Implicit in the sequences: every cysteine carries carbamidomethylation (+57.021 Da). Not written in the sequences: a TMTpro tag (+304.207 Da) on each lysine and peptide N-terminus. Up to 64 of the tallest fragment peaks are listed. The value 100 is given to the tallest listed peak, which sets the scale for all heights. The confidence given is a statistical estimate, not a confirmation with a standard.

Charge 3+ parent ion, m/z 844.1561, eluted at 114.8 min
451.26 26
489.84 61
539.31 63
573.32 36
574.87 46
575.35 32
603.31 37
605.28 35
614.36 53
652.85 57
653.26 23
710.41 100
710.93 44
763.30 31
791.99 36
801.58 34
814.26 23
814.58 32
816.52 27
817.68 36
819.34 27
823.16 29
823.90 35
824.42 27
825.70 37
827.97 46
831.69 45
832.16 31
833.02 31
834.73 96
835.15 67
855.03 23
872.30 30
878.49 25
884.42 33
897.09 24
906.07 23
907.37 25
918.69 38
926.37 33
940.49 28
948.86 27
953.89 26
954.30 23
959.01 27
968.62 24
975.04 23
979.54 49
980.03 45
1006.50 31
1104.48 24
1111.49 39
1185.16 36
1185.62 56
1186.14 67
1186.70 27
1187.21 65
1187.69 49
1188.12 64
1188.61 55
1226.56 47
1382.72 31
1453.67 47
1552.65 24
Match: KQIVAGVN[Deamidated]YFLDVELGR, probability 99%
PTMs: deamidation on N8; Elemental formula: C104[13C]14H190N24[15N]4O32; Calculated mass: 2529.4452 Da; Error: +0.5 ppm; Share of listed intensity explained: 30%; Cleavages seen: 9 of 16; From protein: Cystatin-C (CST3, O19092); Location: 80-96
Peaks accounted for: 489.84 [b3++], 539.31 [b4++], 573.32 [y5], 574.87 [b5++], 603.31 [b6++], 652.85 [b7++], 710.41 [b8++], 791.99 [b9++], 801.58 [y7], 824.42 [y15-H2O++], 979.54 [b12++], 1111.49 [y9], 1226.56 [y10], 1382.72 [y12], 1453.67 [y13], 1552.65 [y14]

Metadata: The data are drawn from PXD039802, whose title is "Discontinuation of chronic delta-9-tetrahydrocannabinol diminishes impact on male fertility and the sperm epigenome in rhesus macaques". Sample organism: Macaca mulatta. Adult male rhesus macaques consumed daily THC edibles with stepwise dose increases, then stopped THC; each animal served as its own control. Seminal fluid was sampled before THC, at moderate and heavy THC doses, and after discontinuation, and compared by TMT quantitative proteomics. Sample details: run type: fraction series; material: seminal fluid; mixed conditions: pre-THC, moderate THC, heavy THC and post-discontinuation samples plus pooled reference. Protein digestion was performed with trypsin. The experiment used Orbitrap Fusion as its mass spectrometer. The fragment scans are low resolution (about ±0.5 m/z).